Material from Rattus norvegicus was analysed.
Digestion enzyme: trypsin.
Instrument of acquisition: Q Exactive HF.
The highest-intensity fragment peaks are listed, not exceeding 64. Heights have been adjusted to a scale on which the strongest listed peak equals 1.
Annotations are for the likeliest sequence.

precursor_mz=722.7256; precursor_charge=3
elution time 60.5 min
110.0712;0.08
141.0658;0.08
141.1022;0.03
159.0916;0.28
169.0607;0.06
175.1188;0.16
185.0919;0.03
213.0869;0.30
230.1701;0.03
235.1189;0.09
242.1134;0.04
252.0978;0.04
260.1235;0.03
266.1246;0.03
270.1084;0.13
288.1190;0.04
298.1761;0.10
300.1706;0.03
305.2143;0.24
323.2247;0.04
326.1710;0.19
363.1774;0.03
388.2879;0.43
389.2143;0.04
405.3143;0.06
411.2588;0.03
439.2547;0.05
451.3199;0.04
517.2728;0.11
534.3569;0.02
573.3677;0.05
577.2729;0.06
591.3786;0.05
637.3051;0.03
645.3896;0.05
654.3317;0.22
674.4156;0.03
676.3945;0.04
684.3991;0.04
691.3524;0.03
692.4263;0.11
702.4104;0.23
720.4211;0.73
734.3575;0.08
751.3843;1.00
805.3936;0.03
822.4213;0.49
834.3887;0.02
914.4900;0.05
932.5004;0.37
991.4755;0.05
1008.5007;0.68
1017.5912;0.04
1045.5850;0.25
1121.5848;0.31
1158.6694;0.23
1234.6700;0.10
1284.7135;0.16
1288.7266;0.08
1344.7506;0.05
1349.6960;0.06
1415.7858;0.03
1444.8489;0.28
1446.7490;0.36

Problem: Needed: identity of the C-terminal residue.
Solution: Arginine, R.

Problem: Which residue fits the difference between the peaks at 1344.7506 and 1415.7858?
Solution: The spacing comes out at 71.0352. That corresponds to alanine (A), residue mass 71.0371.

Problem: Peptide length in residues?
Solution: The peptide is 16 residues long.

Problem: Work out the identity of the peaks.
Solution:
- 175.1188: y1
- 389.2143: y3
- 517.2728: y4
- 654.3317: y5
- 751.3843: y6
- 822.4213: y7
- 1008.5007: y8
- 1121.5848: y9
- 1234.6700: y10
- 1349.6960: y11
- 1446.7490: y12
- 288.1190: b3
- 720.4211: b4
- 932.5004: b6
- 1045.5850: b7
- 1158.6694: b8
- 1344.7506: b9
- 1415.7858: b10
- 637.3051: y5-NH3
- 734.3575: y6-NH3
- 805.3936: y7-NH3
- 991.4755: y8-NH3
- 169.0607: b2-H2O
- 270.1084: b3-H2O
- 702.4104: b4-H2O
- 914.4900: b6-H2O
- 260.1235: a3
- 692.4263: a4
- 1017.5912: a7
- 185.0919: PD-CO internal
- 213.0869: PD internal
- 235.1189: PH internal
- 266.1246: HQ internal
- 300.1706: LW internal
- 326.1710: PDI internal
- 363.1774: PHQ internal
- 439.2547: PDIL internal
- 534.3569: TK[TMTpro] internal
- 573.3677: GTK[TMTpro]-H2O internal
- 577.2729: PHQVD internal
- 591.3786: GTK[TMTpro] internal
- 645.3896: K[TMTpro]PD internal
- 110.0712: immonium H
- 159.0916: immonium W
- 305.2143: cleaved tag

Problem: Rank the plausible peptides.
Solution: [Acetyl]-SGTK[TMTpro]PDILWAPHQVDR - 99%

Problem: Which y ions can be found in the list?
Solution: y1, y3, y4, y5, y6, y7, y8, y9, y10, y11 and y12.

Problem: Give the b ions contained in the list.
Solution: b3, b4, b6, b7, b8, b9 and b10.